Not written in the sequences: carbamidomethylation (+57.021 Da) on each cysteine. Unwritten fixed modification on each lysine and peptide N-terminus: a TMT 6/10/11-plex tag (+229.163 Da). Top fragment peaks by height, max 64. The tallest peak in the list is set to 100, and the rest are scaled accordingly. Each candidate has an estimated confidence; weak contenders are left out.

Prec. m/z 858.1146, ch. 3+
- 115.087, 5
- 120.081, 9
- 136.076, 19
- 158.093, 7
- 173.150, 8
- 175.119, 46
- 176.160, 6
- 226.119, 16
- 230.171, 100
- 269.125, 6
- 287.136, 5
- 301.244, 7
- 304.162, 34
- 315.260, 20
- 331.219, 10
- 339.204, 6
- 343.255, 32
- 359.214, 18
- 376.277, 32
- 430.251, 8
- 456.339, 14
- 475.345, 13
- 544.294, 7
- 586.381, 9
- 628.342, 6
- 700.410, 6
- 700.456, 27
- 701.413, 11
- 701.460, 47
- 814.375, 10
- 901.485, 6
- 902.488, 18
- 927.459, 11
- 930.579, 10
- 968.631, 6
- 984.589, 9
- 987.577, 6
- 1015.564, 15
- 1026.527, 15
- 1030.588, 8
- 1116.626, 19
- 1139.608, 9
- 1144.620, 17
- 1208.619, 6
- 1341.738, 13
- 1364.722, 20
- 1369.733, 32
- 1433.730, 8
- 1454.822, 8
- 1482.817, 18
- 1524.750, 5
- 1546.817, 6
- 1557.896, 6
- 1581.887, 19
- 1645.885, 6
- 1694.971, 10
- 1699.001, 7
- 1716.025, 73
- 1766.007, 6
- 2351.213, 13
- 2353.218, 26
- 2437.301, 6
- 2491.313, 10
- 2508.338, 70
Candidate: EANM[Oxidation]KCPQIVIAFYEER
Probability correct: 0.99
Other contenders: none close
PTMs: oxidation on M4
Chemical formula: C108[13C]8H184N26[15N]2O33S2
Monoisotopic mass: 2571.3231 Da
Error: -0.4 ppm
Intensity explained: 45%
Protein: Chromobox protein homolog 3 (CBX3, Q13185)
Protein positions: 155-171
Observed mass: 2571.322 Da
Peak annotations:
ion	m/z
y1	175.12
y2	304.16
y6	814.38
y7	927.46
y8	1026.53
y9	1139.61
y11	1364.72
y12	1524.75
b1	359.21
b2	430.25
b3	544.29
b6	1208.62
b8	1433.73
b9	1546.82
b10	1645.89
y1-NH3	158.09
y2-NH3	287.14
b5-CH4SO	984.59
b6-CH4SO	1144.62
b8-CH4SO	1369.73
b9-CH4SO	1482.82
b10-CH4SO	1581.89
b11-CH4SO	1694.97
b12-CH4SO	1766.01
a1	331.22
int PQI	339.20
imm(F)	120.08
imm(Y)	136.08
whole tag	230.17

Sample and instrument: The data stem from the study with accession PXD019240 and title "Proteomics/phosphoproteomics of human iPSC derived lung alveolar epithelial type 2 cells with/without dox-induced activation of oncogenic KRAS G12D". The sample was sourced from Homo sapiens. The sample: strain: iPSC line with NKX2-1 GFP and SFTPC tdTomato reporters; material: iPSC-derived alveolar epithelial type 2 cells; genotype: doxycycline-inducible KRAS G12D in AAVS1; extract: whole proteome; tmt mix: doxycycline vs vehicle. The peptides result from digestion with trypsin. The instrument in this experiment was Q Exactive HF-X. The software merged each recognised isotope cluster into one peak at charge 1.